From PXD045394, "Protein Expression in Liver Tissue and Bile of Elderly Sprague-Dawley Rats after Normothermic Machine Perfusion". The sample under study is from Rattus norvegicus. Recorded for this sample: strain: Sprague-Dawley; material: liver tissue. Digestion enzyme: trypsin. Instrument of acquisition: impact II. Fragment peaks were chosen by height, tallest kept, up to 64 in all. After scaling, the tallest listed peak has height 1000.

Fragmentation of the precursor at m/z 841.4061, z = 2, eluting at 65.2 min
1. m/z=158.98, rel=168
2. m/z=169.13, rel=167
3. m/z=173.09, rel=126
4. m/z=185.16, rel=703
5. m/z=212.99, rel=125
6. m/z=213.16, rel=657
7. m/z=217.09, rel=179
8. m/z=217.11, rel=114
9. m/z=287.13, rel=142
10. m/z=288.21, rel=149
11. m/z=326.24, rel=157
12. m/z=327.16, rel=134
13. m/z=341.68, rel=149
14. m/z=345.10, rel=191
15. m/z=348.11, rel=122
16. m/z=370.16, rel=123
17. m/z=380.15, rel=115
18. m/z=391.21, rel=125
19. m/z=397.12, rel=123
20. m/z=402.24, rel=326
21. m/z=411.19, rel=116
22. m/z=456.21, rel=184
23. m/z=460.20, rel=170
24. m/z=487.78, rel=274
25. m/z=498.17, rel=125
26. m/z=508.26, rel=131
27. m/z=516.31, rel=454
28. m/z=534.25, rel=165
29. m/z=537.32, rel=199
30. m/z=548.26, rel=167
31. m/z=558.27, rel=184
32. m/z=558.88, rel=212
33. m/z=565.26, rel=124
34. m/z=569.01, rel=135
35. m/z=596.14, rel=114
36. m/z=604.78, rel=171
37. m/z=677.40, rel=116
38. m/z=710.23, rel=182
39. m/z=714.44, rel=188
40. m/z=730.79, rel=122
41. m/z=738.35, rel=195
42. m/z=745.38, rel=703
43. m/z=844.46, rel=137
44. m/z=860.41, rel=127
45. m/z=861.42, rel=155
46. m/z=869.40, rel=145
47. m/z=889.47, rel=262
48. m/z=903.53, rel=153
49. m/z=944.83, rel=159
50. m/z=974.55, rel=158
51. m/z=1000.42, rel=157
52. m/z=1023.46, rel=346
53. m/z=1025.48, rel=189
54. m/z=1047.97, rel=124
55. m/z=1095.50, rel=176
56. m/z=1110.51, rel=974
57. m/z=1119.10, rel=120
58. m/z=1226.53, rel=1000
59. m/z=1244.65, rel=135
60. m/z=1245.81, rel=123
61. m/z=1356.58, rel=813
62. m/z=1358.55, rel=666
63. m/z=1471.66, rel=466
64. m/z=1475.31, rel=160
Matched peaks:
516.31 → y_4
745.38 → y_6 +ND
860.41 → y_7 +D
1023.46 → y_8 +Y
1110.51 → y_9 +S
1356.58 → y_11 +MD
213.16 → b_2 +IV
326.24 → b_3 +I
287.13 → y_2-NH3
185.16 → a_2
Sequence: IVIMDSYDNDLVER
How sure: 99%
Competing matches: none found
Modified residues: none; Formula: C72H116N18O26S; Calculated monoisotopic mass: 1680.8029 Da; Cleavages seen: 7 of 13; Precursor neutral mass: 1680.798 Da; Peptide ends: one end was not made by the enzyme; Residues the ladder does not order: I1-V2, M4-D5, N9-D10, L11-R14